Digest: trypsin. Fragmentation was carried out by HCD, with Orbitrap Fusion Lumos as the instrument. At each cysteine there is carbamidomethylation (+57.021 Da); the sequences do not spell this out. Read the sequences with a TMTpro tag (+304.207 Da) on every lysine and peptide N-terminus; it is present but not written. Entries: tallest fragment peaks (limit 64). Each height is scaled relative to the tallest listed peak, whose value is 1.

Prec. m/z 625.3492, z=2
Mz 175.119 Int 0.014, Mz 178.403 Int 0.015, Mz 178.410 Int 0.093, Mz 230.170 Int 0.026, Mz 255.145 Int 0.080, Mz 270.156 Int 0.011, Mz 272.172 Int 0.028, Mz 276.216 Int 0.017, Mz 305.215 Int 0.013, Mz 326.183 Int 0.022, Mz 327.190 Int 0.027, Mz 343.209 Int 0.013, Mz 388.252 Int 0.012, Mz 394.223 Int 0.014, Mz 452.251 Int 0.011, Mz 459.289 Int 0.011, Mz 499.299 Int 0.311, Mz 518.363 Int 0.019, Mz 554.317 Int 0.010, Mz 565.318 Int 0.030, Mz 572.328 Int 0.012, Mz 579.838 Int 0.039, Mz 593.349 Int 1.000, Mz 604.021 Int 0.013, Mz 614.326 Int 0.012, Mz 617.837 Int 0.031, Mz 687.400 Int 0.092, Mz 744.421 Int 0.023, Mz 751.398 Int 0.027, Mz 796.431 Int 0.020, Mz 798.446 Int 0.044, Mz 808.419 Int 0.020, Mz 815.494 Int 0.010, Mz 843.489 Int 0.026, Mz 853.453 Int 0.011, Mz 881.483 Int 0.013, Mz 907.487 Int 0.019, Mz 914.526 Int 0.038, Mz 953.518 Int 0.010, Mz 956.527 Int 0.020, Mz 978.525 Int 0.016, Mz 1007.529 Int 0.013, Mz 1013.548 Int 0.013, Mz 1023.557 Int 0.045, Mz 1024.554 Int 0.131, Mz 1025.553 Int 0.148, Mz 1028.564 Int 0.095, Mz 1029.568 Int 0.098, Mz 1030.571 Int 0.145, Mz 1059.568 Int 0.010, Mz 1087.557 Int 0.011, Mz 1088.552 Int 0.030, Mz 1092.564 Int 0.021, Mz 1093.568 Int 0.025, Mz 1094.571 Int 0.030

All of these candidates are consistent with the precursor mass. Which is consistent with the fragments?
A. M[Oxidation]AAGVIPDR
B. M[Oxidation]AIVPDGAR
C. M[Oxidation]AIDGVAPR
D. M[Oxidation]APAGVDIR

Choice C (M[Oxidation]AIDGVAPR). A count of matched b and y ions gives 3 for A, 4 for B, 11 for C and 3 for D.

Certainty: 99%
Interpreted peaks:
y1	175.119
y2-NH3	255.145
y2	272.172
intact tag	305.215
y3-NH3	326.183
y3	343.209
b1	452.251
b2-CH4SO	459.289
y5	499.299
precursor-CH4SO(2+)	593.349
y6	614.326
b4-CH4SO	687.400
b5-CH4SO	744.421
b4	751.398
y8	798.446
b5	808.419
b6-CH4SO	843.489
b6	907.487
b7-CH4SO	914.526
b7	978.525